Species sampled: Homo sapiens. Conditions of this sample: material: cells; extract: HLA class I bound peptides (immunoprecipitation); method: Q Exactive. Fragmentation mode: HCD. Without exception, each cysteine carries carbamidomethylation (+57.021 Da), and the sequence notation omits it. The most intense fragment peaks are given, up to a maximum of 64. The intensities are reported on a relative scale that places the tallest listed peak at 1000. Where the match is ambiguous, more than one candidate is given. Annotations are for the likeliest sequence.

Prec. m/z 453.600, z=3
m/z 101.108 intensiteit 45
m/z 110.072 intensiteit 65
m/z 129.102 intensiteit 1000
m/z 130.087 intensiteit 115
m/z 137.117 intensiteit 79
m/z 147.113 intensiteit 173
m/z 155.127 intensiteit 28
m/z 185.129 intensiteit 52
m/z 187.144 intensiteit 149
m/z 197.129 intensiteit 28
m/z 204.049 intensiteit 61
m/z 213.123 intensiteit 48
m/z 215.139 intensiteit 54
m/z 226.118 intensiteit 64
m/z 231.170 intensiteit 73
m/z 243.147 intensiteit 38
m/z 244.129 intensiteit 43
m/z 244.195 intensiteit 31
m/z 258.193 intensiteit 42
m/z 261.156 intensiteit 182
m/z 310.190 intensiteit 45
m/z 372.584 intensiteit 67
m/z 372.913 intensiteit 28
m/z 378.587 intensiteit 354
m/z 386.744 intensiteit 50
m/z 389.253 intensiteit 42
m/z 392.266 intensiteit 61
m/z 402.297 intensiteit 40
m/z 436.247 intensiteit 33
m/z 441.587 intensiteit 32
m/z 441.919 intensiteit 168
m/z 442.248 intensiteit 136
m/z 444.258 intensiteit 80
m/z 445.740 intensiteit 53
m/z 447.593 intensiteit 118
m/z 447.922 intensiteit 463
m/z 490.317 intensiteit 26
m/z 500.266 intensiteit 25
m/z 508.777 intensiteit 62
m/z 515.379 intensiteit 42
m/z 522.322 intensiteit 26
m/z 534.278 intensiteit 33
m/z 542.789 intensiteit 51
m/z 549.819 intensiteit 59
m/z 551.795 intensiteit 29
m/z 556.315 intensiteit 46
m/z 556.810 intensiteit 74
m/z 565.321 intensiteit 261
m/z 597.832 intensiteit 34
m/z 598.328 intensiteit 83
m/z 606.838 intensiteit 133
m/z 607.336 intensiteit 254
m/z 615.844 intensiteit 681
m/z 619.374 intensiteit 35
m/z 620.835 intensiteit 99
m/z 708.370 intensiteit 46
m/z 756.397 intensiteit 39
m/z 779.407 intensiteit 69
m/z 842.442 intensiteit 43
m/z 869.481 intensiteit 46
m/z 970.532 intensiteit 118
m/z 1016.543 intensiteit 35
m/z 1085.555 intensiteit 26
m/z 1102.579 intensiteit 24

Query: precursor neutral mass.
1357.778 Da, from (m/z − 1.00728) × 3.

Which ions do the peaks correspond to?
147.113 = y1; 261.156 = y2; 389.253 = y3; 386.744 = y6++; 444.258 = y7++; 1016.543 = y8; 508.777 = y8++; 565.321 = y9++; 615.844 = y10++; 970.532 = b8; 549.819 = b9++; 606.838 = b10++; 129.102 = y1-H2O; 130.087 = y1-NH3; 243.147 = y2-H2O; 244.129 = y2-NH3; 500.266 = y8-NH3++; 556.315 = y9-H2O++; 556.810 = y9-NH3++; 607.336 = y10-NH3++; 213.123 = b2-NH3; 597.832 = b10-H2O++; 598.328 = b10-NH3++; 101.108 = a1; 447.593 = parent-H2O+++; 447.922 = parent-NH3+++; 187.144 = internal TI-CO; 197.129 = internal TI-H2O; 215.139 = internal TI

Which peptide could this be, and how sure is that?
KTIEDRNIKNK
P(correct): 99%

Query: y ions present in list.
y1, y2, y3, y6, y7, y8, y9 and y10.

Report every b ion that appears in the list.
b8, b9 and b10.